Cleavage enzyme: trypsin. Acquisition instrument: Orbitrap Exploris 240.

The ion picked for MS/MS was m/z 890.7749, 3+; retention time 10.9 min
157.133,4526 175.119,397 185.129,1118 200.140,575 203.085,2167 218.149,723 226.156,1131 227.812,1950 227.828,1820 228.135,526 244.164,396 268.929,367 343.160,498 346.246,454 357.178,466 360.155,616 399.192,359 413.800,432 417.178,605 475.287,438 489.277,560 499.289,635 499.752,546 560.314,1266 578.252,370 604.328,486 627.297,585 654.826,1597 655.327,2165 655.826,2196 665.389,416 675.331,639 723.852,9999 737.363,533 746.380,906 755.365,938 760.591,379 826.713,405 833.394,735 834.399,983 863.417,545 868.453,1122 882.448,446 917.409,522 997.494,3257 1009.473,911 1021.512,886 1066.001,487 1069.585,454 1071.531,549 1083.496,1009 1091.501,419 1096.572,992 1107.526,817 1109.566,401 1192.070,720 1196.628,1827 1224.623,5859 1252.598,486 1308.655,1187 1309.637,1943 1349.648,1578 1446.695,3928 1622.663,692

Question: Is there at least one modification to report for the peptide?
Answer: No modification to report.

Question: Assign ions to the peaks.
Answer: {"y1": 175.119, "y5": 489.277, "y6": 560.314, "y8": 746.380, "y10": 1021.512, "y13": 1252.598, "y14": 1349.648, "y15": 1446.695, "y15++": 723.852, "b7": 755.365, "b8": 868.453, "b9": 997.494, "b10": 1096.572, "b11": 1224.623, "y11-NH3": 1091.501, "b7-H2O": 737.363, "a11": 1196.628, "internal VQ-CO": 200.140, "internal VQ": 228.135, "internal EVQ": 357.178, "internal PGETIE": 627.297}

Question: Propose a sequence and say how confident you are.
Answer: DVRPGETIEVQPPSGSFQADASLGGR, probability 99%